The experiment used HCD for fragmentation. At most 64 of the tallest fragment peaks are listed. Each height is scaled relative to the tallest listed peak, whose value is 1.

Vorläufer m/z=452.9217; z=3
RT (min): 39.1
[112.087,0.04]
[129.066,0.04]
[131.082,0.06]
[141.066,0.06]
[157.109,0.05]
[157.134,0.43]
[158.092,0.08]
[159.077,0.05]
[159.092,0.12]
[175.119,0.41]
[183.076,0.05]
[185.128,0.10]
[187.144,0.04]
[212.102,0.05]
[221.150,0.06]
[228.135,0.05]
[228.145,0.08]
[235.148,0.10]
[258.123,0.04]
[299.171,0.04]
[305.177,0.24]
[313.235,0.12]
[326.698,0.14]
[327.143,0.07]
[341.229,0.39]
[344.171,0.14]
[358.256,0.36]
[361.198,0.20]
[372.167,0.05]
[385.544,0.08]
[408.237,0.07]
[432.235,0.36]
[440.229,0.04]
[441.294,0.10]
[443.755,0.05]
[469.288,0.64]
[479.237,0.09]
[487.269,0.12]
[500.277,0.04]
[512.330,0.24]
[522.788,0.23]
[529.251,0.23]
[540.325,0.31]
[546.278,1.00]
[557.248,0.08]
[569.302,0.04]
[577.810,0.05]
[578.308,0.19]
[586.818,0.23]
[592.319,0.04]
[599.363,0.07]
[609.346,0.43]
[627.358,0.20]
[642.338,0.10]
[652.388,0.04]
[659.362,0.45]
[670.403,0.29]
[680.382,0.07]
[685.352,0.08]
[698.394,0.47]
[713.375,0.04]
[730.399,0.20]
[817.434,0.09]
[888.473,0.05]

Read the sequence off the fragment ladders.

Charge 3+ and m/z 452.9217 put the neutral mass of the precursor at 1355.743 Da.

y-ion ladder, read starting at the C-terminus, from H2O plus a proton (19.018):
y1 175.119: +156.101 = R
y2 361.198: +186.079 = W
y3 432.235: +71.037 = A
y4 546.278: +114.043 = N
y5 659.362: +113.084 = L/I
y6 730.399: +71.037 = A
y7 817.434: +87.035 = S
y8 888.473: +71.039 = A
From the final y ion to the whole peptide (MH+): 468.28 = residues not identified by this step

From a start of one proton (1.007), the b ions read from the N-terminal end:
b2 228.145: +227.138 = a gap that could be A + R, or L/I + N, or Q + V
b3 341.229: +113.084 = L/I
b4 469.288: +128.059 = Q
b5 540.325: +71.037 = A
b6 627.358: +87.033 = S
b7 698.394: +71.036 = A

So far the sequence reads (227.138 Da)LQASALNAWR, with masses in place of the unread parts. L is written for L/I.

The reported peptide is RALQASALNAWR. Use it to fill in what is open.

Gap 227.138 -> RA (227.138)
Calculated mass 1355.742 Da; observed 1355.743 Da.

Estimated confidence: 0.99
Explained peaks: 112.09 -> imm(R-NH3), 131.08 -> int AS-CO, 141.07 -> int AS-H2O, 157.11 -> y1-H2O, 157.13 -> int AL-CO, 158.09 -> y1-NH3, 159.08 -> int AS, 159.09 -> imm(W), 175.12 -> y1, 185.13 -> int AL, 228.14 -> int LN, 228.15 -> b2, 235.15 -> b4²⁺, 258.12 -> int AW, 299.17 -> int ALN, 305.18 -> b6-H2O²⁺, 313.24 -> a3, 341.23 -> b3, 344.17 -> y2-NH3, 361.20 -> y2, 372.17 -> int NAW, 432.24 -> y3, 441.29 -> a4, 469.29 -> b4, 512.33 -> a5, 529.25 -> y4-NH3, 540.33 -> b5, 546.28 -> y4, 592.32 -> y11-NH3²⁺, 599.36 -> a6, 609.35 -> b6-H2O, 627.36 -> b6, 642.34 -> y5-NH3, 659.36 -> y5, 670.40 -> a7, 680.38 -> b7-H2O, 698.39 -> b7, 713.38 -> y6-NH3, 730.40 -> y6, 817.43 -> y7, 888.47 -> y8